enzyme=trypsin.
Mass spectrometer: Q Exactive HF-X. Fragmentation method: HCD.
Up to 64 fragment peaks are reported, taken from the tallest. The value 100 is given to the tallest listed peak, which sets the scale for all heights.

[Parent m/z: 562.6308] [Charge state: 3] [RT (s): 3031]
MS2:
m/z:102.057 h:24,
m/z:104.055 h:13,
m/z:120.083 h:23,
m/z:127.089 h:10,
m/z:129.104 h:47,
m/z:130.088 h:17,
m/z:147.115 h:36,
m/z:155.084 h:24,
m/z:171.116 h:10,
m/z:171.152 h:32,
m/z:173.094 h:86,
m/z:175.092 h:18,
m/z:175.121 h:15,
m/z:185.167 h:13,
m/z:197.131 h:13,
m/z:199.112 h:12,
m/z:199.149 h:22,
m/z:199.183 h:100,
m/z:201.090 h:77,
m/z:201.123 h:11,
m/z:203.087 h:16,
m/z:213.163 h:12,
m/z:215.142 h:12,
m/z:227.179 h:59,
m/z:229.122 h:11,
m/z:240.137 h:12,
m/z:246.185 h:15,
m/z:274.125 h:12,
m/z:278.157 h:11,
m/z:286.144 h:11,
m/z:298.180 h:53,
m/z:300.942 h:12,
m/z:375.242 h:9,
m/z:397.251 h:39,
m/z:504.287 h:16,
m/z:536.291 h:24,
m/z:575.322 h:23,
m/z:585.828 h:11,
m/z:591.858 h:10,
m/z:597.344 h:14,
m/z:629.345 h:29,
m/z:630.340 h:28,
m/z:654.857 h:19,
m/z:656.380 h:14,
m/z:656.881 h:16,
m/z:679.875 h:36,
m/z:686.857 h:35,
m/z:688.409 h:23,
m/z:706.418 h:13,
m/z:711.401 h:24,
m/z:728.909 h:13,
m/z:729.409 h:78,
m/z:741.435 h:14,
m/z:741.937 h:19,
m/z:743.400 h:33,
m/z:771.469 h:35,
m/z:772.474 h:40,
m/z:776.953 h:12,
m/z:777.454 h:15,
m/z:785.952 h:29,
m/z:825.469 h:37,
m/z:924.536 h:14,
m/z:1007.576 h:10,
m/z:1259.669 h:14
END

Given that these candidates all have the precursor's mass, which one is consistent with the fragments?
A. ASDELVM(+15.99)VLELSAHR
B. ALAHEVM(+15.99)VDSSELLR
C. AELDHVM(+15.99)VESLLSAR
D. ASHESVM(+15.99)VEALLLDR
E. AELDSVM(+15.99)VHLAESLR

E

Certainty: 0.99
Fragment ions: 102.057 [imm E]; 104.055 [imm M]; 173.094 [a(2)]; 175.121 [y(1)]; 201.090 [b(2)]; 375.242 [y(3)]; 504.287 [y(4)]; 536.291 [y(9)++]; 575.322 [y(5)]; 585.828 [y(10)++]; 597.344 [y(11)-CH4SO++]; 629.345 [y(11)++]; 654.857 [y(12)-CH4SO++]; 686.857 [y(12)++]; 688.409 [y(6)]; 711.401 [y(13)-CH4SO++]; 743.400 [y(13)++]; 825.469 [y(7)]; 924.536 [y(8)]; 1007.576 [y(9)-CH4SO]